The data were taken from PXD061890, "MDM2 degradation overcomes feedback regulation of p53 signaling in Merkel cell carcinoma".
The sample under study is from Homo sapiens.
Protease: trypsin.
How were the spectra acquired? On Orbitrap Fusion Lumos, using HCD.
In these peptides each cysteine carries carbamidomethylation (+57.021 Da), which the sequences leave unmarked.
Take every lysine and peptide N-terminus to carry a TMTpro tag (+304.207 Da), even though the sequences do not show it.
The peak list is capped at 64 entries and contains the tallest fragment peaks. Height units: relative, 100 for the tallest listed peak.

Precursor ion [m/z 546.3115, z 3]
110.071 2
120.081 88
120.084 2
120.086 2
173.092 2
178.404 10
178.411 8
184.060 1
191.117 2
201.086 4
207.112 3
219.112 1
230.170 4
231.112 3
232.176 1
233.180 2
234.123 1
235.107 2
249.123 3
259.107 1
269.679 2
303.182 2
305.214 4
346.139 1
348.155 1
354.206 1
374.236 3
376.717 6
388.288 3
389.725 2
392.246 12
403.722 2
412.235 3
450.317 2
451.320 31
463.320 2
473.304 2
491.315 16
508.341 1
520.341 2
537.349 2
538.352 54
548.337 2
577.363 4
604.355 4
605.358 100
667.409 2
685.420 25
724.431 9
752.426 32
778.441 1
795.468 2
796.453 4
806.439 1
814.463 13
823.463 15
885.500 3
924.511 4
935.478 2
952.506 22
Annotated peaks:
* 120.081 = imm. F
* 173.092 = internal AE-CO
* 191.117 = internal FA-CO
* 201.086 = internal AE
* 207.112 = internal FS-CO
* 219.112 = internal FA
* 235.107 = internal FS
* 269.679 = y(2)++
* 305.214 = tag ion
* 348.155 = internal FAE
* 392.246 = b(1)
* 451.320 = y(1)
* 463.320 = a(2)
* 473.304 = b(2)-H2O
* 491.315 = b(2)
* 520.341 = y(2)-H2O
* 538.352 = y(2)
* 577.363 = a(3)
* 605.358 = b(3)
* 667.409 = y(3)-H2O
* 685.420 = y(3)
* 724.431 = a(4)
* 752.426 = b(4)
* 795.468 = a(5)
* 796.453 = y(4)-H2O
* 806.439 = b(5)-NH3
* 814.463 = y(4)
* 823.463 = b(5)
* 885.500 = y(5)
* 924.511 = a(6)
* 935.478 = b(6)-NH3
* 952.506 = b(6)
Putative peptide: SVNFAEFSK (confident)
Calculated monoisotopic mass: 1635.9118 Da | Mass error: +0.6 ppm | Share of listed intensity explained: 86% | Backbone bonds with an ion: 8 of 8 | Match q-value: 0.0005 | Protein's organism: Homo sapiens | Measured neutral mass: 1635.913 Da | Specificity: one end was not made by the enzyme | Order not fixed by the main ion series: none